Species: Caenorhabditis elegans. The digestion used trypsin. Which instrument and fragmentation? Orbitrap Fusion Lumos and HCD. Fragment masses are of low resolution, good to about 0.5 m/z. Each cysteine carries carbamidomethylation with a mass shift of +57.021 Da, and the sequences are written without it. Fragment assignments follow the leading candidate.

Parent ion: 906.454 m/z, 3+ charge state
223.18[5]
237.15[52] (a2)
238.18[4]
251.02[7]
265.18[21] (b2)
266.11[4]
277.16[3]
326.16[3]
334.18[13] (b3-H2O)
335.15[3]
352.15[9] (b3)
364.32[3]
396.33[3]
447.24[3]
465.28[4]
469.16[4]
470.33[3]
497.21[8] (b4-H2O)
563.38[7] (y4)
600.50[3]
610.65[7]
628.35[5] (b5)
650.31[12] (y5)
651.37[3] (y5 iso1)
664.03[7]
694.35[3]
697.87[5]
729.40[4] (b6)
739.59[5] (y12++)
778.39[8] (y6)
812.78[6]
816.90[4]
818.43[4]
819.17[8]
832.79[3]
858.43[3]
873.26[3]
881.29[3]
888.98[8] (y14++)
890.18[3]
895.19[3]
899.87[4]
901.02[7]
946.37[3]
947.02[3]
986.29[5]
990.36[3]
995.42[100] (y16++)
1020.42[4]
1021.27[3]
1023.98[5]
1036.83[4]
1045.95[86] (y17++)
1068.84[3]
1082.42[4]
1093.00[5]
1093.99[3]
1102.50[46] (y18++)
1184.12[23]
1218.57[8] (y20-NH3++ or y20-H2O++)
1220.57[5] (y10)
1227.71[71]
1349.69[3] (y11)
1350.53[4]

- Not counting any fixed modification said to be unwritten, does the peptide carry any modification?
  No, there is none to report.

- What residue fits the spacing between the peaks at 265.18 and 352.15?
  gap=86.97; residue=serine (S); residue mass=87.03

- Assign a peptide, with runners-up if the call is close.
  TYSYLTPDLWKEEALEKSPYQR
Confidence in the match: 0.99

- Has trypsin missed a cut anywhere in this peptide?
  Missed after K11 and K17; count 2.